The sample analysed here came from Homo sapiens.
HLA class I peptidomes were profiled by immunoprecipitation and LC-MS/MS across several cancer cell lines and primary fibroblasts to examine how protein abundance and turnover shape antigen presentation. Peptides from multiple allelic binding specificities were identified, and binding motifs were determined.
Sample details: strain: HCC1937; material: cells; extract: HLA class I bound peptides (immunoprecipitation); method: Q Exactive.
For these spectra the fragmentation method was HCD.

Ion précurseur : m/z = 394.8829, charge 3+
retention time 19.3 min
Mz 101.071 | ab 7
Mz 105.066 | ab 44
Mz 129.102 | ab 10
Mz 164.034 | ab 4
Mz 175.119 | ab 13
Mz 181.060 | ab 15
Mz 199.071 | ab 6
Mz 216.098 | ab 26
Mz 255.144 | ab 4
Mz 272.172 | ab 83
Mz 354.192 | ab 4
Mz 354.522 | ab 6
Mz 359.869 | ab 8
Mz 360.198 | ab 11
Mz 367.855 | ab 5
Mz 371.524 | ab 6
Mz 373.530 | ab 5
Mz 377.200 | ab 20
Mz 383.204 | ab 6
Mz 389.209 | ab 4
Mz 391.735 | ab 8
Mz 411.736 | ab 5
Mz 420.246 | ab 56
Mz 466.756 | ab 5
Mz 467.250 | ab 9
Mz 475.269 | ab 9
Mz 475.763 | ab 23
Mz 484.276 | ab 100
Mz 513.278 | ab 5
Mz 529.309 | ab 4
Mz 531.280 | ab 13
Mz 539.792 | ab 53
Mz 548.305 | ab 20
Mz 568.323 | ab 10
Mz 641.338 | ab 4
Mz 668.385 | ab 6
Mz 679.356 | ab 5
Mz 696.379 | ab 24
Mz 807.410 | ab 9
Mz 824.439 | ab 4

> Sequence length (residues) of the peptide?
It has 10 residues.

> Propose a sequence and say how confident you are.
SQQGPRKEPR (prob. 99%)

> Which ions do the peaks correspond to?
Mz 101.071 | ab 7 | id immonium Q
Mz 105.066 | ab 44 | id ?
Mz 129.102 | ab 10 | id ?
Mz 164.034 | ab 4 | id ?
Mz 175.119 | ab 13 | id y1+
Mz 181.060 | ab 15 | id ?
Mz 199.071 | ab 6 | id b2-NH3+
Mz 216.098 | ab 26 | id b2+
Mz 255.144 | ab 4 | id y2-NH3+
Mz 272.172 | ab 83 | id y2+
Mz 354.192 | ab 4 | id ?
Mz 354.522 | ab 6 | id ?
Mz 359.869 | ab 8 | id ?
Mz 360.198 | ab 11 | id ?
Mz 367.855 | ab 5 | id ?
Mz 371.524 | ab 6 | id ?
Mz 373.530 | ab 5 | id ?
Mz 377.200 | ab 20 | id ?
Mz 383.204 | ab 6 | id y3-H2O+
Mz 389.209 | ab 4 | id parent-NH3+++
Mz 391.735 | ab 8 | id y6++
Mz 411.736 | ab 5 | id y7-NH3++
Mz 420.246 | ab 56 | id y7++
Mz 466.756 | ab 5 | id ?
Mz 467.250 | ab 9 | id ?
Mz 475.269 | ab 9 | id y8-H2O++
Mz 475.763 | ab 23 | id y8-NH3++
Mz 484.276 | ab 100 | id y8++
Mz 513.278 | ab 5 | id ?
Mz 529.309 | ab 4 | id y4+
Mz 531.280 | ab 13 | id ?
Mz 539.792 | ab 53 | id y9-NH3++
Mz 548.305 | ab 20 | id y9++
Mz 568.323 | ab 10 | id ?
Mz 641.338 | ab 4 | id ?
Mz 668.385 | ab 6 | id y5-NH3+
Mz 679.356 | ab 5 | id ?
Mz 696.379 | ab 24 | id ?
Mz 807.410 | ab 9 | id ?
Mz 824.439 | ab 4 | id ?